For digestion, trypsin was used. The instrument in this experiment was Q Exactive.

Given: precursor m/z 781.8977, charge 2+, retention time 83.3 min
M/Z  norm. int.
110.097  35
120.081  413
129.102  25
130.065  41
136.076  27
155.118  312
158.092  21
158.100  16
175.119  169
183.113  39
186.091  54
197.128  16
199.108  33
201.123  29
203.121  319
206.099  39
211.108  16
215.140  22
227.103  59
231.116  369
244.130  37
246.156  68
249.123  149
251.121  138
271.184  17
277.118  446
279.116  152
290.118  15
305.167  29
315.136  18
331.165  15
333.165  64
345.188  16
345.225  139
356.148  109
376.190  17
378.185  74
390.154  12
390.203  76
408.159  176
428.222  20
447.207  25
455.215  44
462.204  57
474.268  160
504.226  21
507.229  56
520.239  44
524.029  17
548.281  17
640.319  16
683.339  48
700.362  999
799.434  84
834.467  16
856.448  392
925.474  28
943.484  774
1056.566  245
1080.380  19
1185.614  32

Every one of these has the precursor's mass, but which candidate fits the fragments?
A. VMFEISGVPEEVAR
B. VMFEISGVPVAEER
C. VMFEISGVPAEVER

A
Count the b and y ions that match: 13 for A, 10 for B and 10 for C.

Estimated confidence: near certain, 99%
Interpreted peaks: 700.36 (y6), 943.48 (y9), 277.12 (internal FE), 120.08 (immonium F), 856.45 (y8), 231.12 (b2), 203.12 (a2), 1056.57 (y10), 408.16 (internal MFE), 175.12 (y1), 474.27 (y4), 279.12 (internal MF), 249.12 (internal FE-CO), 345.23 (y3), 251.12 (internal MF-CO), 356.15 (internal PEE), 799.43 (y7), 390.20 (internal FEI), 378.19 (b3), 246.16 (y2), 227.10 (internal PE), 507.23 (b4), 683.34 (y6-NH3), 455.22 (internal VPEE), 183.11 (internal IS-H2O), 244.13 (internal SGV), 199.11 (internal PE-CO), 1185.61 (y11), 201.12 (internal IS), 925.47 (y9-H2O), 158.09 (y1-NH3), 197.13 (internal VP)